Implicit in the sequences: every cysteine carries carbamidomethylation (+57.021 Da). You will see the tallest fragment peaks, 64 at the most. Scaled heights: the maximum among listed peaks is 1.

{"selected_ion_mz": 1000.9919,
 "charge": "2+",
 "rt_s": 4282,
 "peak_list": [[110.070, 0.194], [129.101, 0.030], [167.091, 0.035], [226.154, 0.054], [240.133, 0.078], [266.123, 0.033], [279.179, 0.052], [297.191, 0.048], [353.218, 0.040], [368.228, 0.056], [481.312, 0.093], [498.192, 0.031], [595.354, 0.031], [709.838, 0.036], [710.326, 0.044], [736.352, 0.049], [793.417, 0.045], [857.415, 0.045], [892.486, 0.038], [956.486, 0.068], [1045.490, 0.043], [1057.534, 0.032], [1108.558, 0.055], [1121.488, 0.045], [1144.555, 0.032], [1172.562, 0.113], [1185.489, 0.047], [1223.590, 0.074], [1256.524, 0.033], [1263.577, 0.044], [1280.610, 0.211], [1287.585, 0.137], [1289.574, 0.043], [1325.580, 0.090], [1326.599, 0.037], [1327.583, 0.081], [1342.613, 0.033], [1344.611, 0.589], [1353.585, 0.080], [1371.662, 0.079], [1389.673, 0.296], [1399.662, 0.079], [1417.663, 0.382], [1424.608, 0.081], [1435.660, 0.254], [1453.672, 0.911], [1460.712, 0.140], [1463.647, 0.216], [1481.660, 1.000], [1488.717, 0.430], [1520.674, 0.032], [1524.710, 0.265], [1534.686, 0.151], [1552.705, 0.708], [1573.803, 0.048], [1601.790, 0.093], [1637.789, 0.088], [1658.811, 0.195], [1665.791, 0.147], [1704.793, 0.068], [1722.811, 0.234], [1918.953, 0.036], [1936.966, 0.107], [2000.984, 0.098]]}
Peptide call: KPAALNM[Oxidation]DVTDDGHAIGLF
Chance of being right: 99%
Modifications: oxidation on M7
Precursor error: +1.0 ppm
Backbone bonds with an ion: 15 of 18
Observed mass: 1999.969 Da
Order not fixed by the main ion series: K1-P2, M7-D8, L18-F19
Peaks accounted for: {"1481.660": "b14", "1453.672": "a14", "1552.705": "b15", "1344.611": "b13", "1417.663": "b14-CH4SO", "1524.710": "a15", "1722.811": "b17", "1463.647": "b14-H2O", "1280.610": "b13-CH4SO", "1658.811": "b17-CH4SO", "110.070": "H immonium", "1534.686": "b15-H2O", "1665.791": "b16", "1287.585": "b12", "1172.562": "b11", "481.312": "b5", "1601.790": "b16-CH4SO", "1637.789": "a16", "1327.583": "b13-NH3", "240.133": "int PAA", "1223.590": "b12-CH4SO", "956.486": "b9", "1704.793": "y16", "368.228": "b4", "1108.558": "b11-CH4SO", "226.154": "b2", "279.179": "b3-H2O", "297.191": "b3", "793.417": "b8-CH4SO", "857.415": "b8", "1045.490": "y10", "353.218": "int PAAL", "892.486": "b9-CH4SO", "1326.599": "b13-H2O", "266.123": "int GHA", "1144.555": "y11", "1057.534": "b10", "1520.674": "y14", "595.354": "b6"}

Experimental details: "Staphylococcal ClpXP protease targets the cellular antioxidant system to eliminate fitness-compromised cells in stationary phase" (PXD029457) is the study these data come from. Sampled organism(s): Staphylococcus aureus. Digestion of the proteins employed trypsin. Tandem mass spectra were obtained on Orbitrap Fusion Lumos.